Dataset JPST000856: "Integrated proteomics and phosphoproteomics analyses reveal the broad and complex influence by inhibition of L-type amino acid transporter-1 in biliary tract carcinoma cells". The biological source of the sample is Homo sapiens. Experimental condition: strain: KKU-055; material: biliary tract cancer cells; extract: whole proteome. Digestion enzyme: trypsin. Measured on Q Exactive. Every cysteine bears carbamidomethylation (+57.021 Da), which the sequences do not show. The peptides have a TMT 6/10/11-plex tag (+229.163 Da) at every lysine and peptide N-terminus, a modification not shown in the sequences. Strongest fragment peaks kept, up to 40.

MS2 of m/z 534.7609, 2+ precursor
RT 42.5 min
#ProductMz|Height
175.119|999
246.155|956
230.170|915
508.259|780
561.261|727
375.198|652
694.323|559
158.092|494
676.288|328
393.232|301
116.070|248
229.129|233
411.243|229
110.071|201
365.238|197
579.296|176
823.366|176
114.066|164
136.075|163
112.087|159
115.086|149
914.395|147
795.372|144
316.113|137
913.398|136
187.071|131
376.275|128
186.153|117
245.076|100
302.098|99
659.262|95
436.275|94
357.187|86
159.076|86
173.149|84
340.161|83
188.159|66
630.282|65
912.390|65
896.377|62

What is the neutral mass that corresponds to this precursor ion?
First m/z − 1.00728, then × 2: 1067.507 Da.

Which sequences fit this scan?
1. YN(+0.98)ADEAR, very strong

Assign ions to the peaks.
175.119 (y1); 246.155 (y2); 375.198 (y3); 561.261 (y5); 676.288 (y6); 393.232 (b1); 508.259 (b2); 579.296 (b3); 694.323 (b4); 823.366 (b5); 158.092 (y1-NH3); 229.129 (y2-NH3); 357.187 (y3-H2O); 659.262 (y6-NH3); 365.238 (a1); 795.372 (a5); 159.076 (int. N(+0.98)A-CO); 187.071 (int. N(+0.98)A); 245.076 (int. DE); 302.098 (int. N(+0.98)AD); 316.113 (int. ADE); 112.087 (immonium R-NH3); 136.075 (immonium Y); 230.170 (intact tag)

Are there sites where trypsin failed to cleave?
None.

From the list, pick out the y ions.
y1, y2, y3, y5 and y6.

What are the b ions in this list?
b1, b2, b3, b4 and b5.